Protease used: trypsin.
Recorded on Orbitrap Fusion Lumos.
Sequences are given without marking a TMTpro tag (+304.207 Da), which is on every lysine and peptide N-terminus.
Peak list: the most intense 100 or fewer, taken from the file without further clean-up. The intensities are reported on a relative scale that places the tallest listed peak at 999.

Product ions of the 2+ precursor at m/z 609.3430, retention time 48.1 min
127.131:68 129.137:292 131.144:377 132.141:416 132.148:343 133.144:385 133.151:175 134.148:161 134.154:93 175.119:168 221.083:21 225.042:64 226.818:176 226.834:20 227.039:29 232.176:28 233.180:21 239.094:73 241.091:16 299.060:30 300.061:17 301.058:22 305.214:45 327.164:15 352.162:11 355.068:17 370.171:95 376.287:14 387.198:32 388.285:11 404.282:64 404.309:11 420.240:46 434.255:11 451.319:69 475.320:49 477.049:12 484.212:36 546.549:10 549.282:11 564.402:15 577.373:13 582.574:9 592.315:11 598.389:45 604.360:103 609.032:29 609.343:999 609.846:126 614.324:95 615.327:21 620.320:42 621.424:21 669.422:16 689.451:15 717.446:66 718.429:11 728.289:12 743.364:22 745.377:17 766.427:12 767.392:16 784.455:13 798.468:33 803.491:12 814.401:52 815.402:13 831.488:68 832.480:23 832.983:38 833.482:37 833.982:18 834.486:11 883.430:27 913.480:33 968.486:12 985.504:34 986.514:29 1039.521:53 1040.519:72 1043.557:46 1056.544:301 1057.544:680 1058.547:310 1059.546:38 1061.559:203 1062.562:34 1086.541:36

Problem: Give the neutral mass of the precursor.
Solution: (m/z − 1.00728) × 2 = 1216.671 Da.

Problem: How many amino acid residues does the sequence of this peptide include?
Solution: Residues: 8.

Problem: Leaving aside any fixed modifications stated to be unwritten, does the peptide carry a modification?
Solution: No, nothing to report.

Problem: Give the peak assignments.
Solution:
precursor 2+ 609.343
tag reporter 132.141
tag reporter 133.144
tag reporter 131.144
tag reporter 132.148
tag reporter 129.137
tag reporter 133.151
y1 175.119
tag reporter 134.148
precursor 2+ isotope 609.846
b3 604.360
y5 614.324
y3-NH3 370.171
tag reporter 134.154
tag reporter 127.131
b5 831.488
b4 717.446
b1 404.282
y7 814.401
b2 475.320
whole tag 305.214
y4-NH3 484.212
y3 387.198
y6 743.364
y5 isotope 615.327
a4 689.451
a1 376.287
y7 isotope 815.402
a5 803.491

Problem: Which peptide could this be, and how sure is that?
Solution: VAELNPDR (firm)

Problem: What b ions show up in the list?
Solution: b1, b2, b3, b4 and b5.

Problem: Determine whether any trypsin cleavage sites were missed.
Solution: No missed sites.